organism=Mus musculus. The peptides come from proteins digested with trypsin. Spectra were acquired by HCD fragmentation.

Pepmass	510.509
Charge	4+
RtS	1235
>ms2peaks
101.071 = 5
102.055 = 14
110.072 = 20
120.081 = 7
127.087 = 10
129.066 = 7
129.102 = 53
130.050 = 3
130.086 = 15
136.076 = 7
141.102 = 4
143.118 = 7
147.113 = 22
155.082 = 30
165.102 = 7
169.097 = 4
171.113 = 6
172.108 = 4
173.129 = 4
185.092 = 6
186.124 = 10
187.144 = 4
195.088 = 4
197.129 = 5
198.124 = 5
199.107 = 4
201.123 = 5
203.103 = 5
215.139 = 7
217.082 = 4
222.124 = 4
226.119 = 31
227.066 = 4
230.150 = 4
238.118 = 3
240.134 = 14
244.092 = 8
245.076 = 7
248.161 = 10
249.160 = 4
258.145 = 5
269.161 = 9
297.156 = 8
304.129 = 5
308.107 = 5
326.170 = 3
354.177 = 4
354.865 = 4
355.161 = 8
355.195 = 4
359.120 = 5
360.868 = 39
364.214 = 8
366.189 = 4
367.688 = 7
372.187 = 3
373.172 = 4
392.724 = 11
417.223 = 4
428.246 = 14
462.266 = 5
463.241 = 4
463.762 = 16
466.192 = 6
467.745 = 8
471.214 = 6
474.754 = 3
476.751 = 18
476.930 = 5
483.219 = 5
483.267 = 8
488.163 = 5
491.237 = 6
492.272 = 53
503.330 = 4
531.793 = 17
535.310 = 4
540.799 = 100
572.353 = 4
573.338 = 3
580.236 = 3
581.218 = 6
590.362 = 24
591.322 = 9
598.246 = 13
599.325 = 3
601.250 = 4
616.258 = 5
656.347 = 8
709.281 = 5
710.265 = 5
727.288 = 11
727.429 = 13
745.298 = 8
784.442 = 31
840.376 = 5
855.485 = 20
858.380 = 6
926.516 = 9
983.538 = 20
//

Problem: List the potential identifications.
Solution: EKDQDELTPGAAGHSRVTK
ID confidence: near certain

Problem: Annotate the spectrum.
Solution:
540.799  y11²⁺
492.272  y10²⁺
129.102  y1-H2O
360.868  y11³⁺
784.442  y7
226.119  internal-PGA
155.082  internal-PG
590.362  y5
147.113  y1
983.538  y10
855.485  y8
110.072  immonium H
531.793  y11-H2O²⁺
463.762  y9²⁺
130.086  y1-NH3
240.134  b2-H2O
102.055  a1
428.246  y8²⁺
598.246  b5-H2O
727.288  b6-H2O
392.724  y7²⁺
248.161  y2
127.087  internal-PG-CO
926.516  y9
591.322  y12²⁺
355.161  b3-H2O
483.267  y10-H2O²⁺
364.214  y6²⁺
745.298  b6
244.092  internal-DQ
297.156  internal-PGAA
215.139  internal-LT
129.066  internal-GA
245.076  internal-DE
858.380  b7
491.237  internal-PGAAGH
471.214  b8-H2O²⁺
171.113  internal-TP-CO
616.258  b5
101.071  immonium Q
197.129  internal-LT-H2O
488.163  internal-DQDE
359.120  internal-DQD
258.145  b2
201.123  internal-VT
483.219  b4-H2O
840.376  b7-H2O
227.066  internal-DE-H2O
572.353  y5-H2O
503.330  y4
195.088  internal-GH
187.144  internal-LT-CO
173.129  internal-VT-CO
230.150  a2
199.107  internal-TP
354.177  internal-PGAAG
217.082  internal-DE-CO
373.172  b3
372.187  internal-KDQ
573.338  y5-NH3

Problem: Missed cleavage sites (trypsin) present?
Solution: Missed cleavages: 2; C-terminal to K2 and R16.